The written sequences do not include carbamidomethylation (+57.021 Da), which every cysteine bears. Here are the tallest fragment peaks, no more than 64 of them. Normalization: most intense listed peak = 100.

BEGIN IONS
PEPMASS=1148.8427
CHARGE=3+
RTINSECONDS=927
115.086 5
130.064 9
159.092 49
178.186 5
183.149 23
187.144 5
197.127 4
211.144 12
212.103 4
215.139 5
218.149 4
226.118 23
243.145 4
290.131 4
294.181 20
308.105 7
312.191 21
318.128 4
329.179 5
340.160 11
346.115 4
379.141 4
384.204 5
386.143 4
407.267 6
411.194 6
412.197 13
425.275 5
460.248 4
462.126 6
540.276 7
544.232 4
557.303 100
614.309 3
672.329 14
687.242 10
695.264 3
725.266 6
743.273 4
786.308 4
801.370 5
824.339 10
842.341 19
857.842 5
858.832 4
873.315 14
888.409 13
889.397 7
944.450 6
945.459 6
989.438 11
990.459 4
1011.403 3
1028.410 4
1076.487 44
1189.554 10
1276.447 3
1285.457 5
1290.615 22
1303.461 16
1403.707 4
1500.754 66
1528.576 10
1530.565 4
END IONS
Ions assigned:
Imm-W: 159.092
int. PI-CO: 183.149
int. IT-CO: 187.144
int. VP: 197.127
int. PI: 211.144
int. PN: 212.103
int. IT: 215.139
y2: 218.149
int. PQ: 226.118
int. WM-CO: 290.131
int. PIT-H2O: 294.181
b2: 308.105
int. PIT: 312.191
int. WM: 318.128
y3-NH3: 329.179
int. PNQ: 340.160
int. CAGG: 346.115
b3: 379.141
int. PNQA: 411.194
int. PQW: 412.197
int. PITI: 425.275
y4: 460.248
int. GEDC: 462.126
y5-NH3: 540.276
y5: 557.303
y6: 672.329
b7-H2O: 725.266
b7: 743.273
y7: 801.370
b8-H2O: 824.339
b8: 842.341
y8: 888.409
y9: 989.438
b10: 1028.410
y10: 1076.487
y11: 1189.554
b12-H2O: 1285.457
y12: 1290.615
b12: 1303.461
y13: 1403.707
y14: 1500.754
b14: 1528.576
Possible peptides:
- FCAGGSYVGEDCPQWMVPITISTSEDPNQAK, 99%
Modified residues: only the fixed ones
Calculated monoisotopic mass: 3443.5108 Da
Error: -1.3 ppm
Bond coverage: 19 of 30
Residues whose order the peaks leave open: F1-C2, G4-Y7, G9-E10, D11-C12, P13-Q14, W15-V17, N28-Q29, A30-K31

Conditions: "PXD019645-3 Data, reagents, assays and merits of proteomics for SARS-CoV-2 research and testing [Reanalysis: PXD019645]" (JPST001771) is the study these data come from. The enzyme used for digestion was trypsin. The instrument in this experiment was Orbitrap Fusion Lumos.